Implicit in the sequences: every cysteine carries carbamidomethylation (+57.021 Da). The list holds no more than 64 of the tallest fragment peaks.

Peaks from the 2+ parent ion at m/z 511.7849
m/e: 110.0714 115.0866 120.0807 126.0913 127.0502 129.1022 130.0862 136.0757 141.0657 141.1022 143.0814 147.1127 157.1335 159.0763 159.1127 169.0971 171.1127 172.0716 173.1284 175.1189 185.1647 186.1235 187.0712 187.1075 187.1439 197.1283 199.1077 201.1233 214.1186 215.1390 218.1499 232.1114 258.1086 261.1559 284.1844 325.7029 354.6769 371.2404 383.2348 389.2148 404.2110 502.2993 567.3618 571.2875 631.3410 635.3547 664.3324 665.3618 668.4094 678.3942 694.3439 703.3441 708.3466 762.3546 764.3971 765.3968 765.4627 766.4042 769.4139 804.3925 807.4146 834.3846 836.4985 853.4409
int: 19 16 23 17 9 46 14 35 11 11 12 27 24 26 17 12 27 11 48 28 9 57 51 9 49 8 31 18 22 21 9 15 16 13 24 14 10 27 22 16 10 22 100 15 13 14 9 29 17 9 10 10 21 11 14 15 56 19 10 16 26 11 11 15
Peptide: GEAPTPVPVR
ID confidence: very strong
Lower-ranked matches: none close
Calculated monoisotopic mass: 1021.5556 Da | Mass error: -0.4 ppm | Intensity explained: 29% | Bond coverage: 6 of 9 | Observed mass: 1021.555 Da | Order taken from the database: G1-E2, P6-V7, P8-V9
Ions assigned: 159.0763 -> a2; 175.1189 -> y1; 187.0712 -> b2; 258.1086 -> b3; 284.1844 -> y5++; 325.7029 -> y6-H2O++; 371.2404 -> y3; 383.2348 -> y7++; 567.3618 -> y5; 668.4094 -> y6; 765.4627 -> y7; 836.4985 -> y8

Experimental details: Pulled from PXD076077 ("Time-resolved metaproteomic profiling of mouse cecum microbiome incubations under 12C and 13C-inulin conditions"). Peptides were produced with trypsin as the protease. How were the spectra acquired? On Orbitrap Fusion, using HCD.